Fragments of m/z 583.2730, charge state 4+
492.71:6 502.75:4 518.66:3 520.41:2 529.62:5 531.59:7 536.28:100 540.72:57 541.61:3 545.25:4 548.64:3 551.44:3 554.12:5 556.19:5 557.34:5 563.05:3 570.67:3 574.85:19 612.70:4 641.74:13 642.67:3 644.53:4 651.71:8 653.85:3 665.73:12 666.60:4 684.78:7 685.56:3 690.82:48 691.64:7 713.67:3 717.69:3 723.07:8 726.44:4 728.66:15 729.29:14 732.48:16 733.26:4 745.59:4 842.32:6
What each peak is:
641.74 y16^3
690.82 y17^3
728.66 y18^3
665.73 b11^2
729.29 b12^2
Possible identities:
  FNFSHGSHDYHQQTLENLR: very high
Chemical formula: C102H144N32O32; Calculated monoisotopic mass: 2329.0624 Da; Mass error: +0.2 ppm; Share of listed intensity explained: 24%; Neutral mass: 2329.063 Da

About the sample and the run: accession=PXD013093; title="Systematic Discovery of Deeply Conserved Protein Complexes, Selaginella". The biological source of the sample is Selaginella moellendorffii. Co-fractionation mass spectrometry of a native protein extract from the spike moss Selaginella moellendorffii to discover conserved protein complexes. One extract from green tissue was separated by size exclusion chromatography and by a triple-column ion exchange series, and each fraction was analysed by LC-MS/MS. Recorded for this sample: run type: fraction series; material: green tissue; extract: native protein extract, size exclusion chromatography; fraction: SEC fraction 20. Digestion: trypsin. Mass spectrometer: Orbitrap Fusion Lumos. Fragment m/z values are accurate only to about 0.5.